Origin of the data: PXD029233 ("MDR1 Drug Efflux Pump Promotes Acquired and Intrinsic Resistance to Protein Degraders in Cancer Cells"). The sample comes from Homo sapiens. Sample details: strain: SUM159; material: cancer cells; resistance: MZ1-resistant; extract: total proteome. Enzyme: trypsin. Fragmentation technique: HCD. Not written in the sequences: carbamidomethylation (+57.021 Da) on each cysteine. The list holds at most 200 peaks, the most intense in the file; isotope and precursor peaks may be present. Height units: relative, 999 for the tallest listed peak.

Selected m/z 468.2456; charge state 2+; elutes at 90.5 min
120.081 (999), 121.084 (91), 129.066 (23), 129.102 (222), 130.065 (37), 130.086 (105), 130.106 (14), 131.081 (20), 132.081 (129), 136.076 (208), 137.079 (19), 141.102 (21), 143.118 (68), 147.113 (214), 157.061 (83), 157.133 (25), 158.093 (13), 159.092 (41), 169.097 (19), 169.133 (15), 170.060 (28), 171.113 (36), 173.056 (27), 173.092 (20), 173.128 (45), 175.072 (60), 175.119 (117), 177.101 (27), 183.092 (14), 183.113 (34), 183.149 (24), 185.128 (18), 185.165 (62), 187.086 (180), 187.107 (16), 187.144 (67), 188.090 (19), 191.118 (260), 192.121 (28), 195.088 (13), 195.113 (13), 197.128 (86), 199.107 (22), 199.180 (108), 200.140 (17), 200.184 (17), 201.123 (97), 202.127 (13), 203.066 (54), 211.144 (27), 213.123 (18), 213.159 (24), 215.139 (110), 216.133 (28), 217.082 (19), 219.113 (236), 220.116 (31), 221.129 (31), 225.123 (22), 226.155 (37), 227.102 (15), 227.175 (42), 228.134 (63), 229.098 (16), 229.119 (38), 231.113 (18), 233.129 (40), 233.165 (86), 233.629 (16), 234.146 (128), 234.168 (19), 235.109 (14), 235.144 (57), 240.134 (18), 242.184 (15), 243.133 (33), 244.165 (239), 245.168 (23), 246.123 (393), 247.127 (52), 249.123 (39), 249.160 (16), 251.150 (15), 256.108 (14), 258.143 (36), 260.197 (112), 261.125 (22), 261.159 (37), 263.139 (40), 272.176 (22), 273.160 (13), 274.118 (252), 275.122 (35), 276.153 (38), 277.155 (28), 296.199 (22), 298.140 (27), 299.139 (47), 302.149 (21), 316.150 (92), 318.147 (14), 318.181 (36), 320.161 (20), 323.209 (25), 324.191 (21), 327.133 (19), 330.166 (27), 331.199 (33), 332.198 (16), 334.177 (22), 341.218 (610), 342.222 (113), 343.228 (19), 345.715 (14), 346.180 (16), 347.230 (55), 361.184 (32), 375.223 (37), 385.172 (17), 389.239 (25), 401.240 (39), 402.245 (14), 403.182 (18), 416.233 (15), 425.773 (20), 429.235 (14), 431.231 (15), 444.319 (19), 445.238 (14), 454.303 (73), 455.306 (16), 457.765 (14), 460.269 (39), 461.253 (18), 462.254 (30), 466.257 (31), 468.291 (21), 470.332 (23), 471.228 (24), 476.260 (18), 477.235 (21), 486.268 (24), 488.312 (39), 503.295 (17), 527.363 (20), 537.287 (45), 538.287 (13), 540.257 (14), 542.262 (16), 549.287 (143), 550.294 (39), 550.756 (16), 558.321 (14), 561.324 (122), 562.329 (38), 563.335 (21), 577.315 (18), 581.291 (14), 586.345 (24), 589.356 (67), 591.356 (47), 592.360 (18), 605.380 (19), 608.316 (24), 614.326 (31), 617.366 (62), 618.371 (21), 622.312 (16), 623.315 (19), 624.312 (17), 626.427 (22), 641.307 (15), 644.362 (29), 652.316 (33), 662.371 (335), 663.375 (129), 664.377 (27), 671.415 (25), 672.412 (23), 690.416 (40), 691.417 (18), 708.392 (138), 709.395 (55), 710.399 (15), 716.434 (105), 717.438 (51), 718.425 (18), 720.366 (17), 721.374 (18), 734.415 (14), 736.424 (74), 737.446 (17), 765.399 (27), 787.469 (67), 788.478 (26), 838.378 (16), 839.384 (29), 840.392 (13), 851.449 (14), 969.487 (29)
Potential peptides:
  SWLSDISK, 0.99
Elemental formula: C42H66N10O14
Precursor mass error: +0.7 ppm
Share of listed intensity explained: 23%
Organism: Homo sapiens
Measured neutral mass: 934.477 Da
Order not shown by the fragments: S1-W2
Peak assignments: 129.102: y1-H2O, 130.086: y1-NH3, 130.106: y1-H2O isotope, 147.113: y1, 159.092: Imm-W, 216.133: y2-H2O, 234.146: y2, 246.123: a2, 247.127: a2 isotope, 256.108: b2-H2O, 274.118: b2, 275.122: b2 isotope, 298.140: internal-LSD-H2O, 316.150: internal-LSD, 347.230: y3, 403.182: internal-SDIS, 429.235: internal-LSDI, 462.254: y4, 549.287: y5, 550.294: y5 isotope, 644.362: y6-H2O, 662.371: y6, 663.375: y6 isotope, 664.377: y6 2nd isotope
Looks chimeric with: FAVYLPPK, 2+, precursor 467.77. Ions: 219.113: b2, 244.165: y2, 318.181: b3, 341.218: y3, 454.303: y4, 617.366: y5, 716.434: y6, 787.469: y7